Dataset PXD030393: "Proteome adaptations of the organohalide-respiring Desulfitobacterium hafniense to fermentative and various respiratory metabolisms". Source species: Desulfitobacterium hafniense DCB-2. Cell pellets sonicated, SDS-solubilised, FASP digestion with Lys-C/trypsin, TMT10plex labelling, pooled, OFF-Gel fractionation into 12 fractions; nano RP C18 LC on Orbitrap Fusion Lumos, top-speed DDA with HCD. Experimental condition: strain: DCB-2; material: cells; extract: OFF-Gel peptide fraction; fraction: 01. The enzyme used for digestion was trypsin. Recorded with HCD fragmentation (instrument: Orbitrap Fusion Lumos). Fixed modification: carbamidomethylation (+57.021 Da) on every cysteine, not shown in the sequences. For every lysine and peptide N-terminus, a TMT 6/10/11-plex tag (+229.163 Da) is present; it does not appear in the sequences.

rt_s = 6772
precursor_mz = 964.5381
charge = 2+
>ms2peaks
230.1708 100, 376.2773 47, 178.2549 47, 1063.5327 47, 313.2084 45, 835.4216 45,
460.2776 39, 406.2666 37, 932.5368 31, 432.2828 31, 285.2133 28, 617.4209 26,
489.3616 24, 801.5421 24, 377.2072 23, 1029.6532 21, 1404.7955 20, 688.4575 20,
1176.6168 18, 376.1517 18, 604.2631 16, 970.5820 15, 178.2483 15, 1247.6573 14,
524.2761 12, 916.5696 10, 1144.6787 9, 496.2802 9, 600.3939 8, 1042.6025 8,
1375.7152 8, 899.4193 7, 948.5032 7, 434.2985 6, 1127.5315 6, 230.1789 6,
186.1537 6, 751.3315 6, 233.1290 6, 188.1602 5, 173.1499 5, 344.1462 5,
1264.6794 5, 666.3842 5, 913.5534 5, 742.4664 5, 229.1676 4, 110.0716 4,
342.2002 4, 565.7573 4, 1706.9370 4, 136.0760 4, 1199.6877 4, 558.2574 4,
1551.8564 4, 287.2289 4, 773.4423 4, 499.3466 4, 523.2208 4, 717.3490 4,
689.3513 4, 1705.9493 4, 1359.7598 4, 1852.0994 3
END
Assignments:
- 376.2773: y1 +K
- 489.3616: y2 +L
- 617.4209: y3 +Q
- 688.4575: y4 +A
- 801.5421: y5 +L
- 916.5696: y6 +D
- 1029.6532: y7 +L
- 1144.6787: y8 +D
- 1404.7955: y10 +PY
- 1551.8564: y11 +F
- 377.2072: b1 +M(ox)
- 524.2761: b2 +F
- 899.4193: b5 +PYD
- 1127.5315: b7 +LD
- 600.3939: y3-NH3
- 460.2776: b2-CH4SO
- 835.4216: b5-CH4SO
- 948.5032: b6-CH4SO
- 1063.5327: b7-CH4SO
- 1176.6168: b8-CH4SO
- 1247.6573: b9-CH4SO
- 1375.7152: b10-CH4SO
- 496.2802: a2
- 932.5368: p-CH4SO++
- 344.1462: internal DLD
- 376.1517: internal PYD
- 523.2208: internal FPYD
- 604.2631: internal PYDLD
- 717.3490: internal PYDLDL
- 136.0760: imm Y
- 230.1708: intact tag
Best hit: M(ox)FPYDLDLAQLK [confident]
PTMs: oxidation on M1
Molecular formula: C84[13C]8H144N16[15N]2O24S
Calculated monoisotopic mass: 1927.0531 Da
Mass error: +4.4 ppm
Specificity: one end was not made by the enzyme
Residues whose order the peaks leave open: P3-Y4